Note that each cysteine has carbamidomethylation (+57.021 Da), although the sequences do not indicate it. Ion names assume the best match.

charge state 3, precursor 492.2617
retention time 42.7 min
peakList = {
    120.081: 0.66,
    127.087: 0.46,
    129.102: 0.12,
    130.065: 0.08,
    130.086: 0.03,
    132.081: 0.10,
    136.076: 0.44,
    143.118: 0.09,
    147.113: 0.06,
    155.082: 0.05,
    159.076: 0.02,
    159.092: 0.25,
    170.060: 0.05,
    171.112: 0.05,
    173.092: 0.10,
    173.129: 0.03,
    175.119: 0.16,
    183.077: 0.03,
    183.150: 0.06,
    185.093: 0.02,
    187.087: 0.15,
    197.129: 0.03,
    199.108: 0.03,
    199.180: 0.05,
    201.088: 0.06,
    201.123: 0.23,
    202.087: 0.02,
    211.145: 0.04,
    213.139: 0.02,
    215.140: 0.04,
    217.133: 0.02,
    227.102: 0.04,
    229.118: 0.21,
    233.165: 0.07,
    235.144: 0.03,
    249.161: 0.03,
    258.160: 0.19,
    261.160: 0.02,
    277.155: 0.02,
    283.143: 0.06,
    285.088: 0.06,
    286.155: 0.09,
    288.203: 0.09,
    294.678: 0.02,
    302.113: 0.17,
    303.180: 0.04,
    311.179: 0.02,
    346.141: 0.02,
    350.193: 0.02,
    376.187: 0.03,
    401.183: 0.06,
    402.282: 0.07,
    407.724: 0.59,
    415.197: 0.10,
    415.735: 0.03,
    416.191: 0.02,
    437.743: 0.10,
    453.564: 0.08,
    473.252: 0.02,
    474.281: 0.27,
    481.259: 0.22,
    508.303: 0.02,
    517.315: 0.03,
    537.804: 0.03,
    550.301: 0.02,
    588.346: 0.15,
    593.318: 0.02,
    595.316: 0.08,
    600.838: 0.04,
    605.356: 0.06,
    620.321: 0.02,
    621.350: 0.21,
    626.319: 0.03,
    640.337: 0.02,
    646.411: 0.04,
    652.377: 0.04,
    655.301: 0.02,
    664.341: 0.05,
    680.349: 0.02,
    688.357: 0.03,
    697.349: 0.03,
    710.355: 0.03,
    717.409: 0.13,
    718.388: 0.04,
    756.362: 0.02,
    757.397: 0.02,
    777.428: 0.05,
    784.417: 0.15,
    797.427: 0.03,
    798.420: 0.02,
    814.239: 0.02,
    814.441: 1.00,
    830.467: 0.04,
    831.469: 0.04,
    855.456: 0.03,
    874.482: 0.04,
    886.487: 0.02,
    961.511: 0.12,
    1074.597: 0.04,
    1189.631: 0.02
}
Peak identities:
120.081  imm. F
159.092  imm. W
173.092  int EA-CO
175.119  y1
183.077  int EA-H2O
199.108  int PE-CO
201.088  int EA
201.123  int DL-CO
227.102  int PE
229.118  int DL
233.165  int LF-CO
258.160  a2
261.160  int LF
286.155  b2
294.678  y5²⁺
302.113  int WD
350.193  y6-H2O²⁺
376.187  int DLF
401.183  b3
402.282  y3
407.724  y7²⁺
415.197  int WDL
481.259  y8²⁺
517.315  y4
537.804  y9²⁺
588.346  y5
595.316  y10²⁺
688.357  y11²⁺
797.427  y7-NH3
814.441  y7
961.511  y8
1074.597  y9
1189.631  y10
Candidate: VWDLFPEADKVR
Estimated confidence: confident
Not ruled out: none in contention
Modified residues: none
Calculated mass: 1473.7616 Da
Bond coverage: 9 of 11
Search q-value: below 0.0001
Stretches of unproven order: P6-E7, K10-V11

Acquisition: Species: Homo sapiens. Digestion was done with trypsin. The mass spectrometer used was Orbitrap Exploris 240, with HCD as the fragmentation method.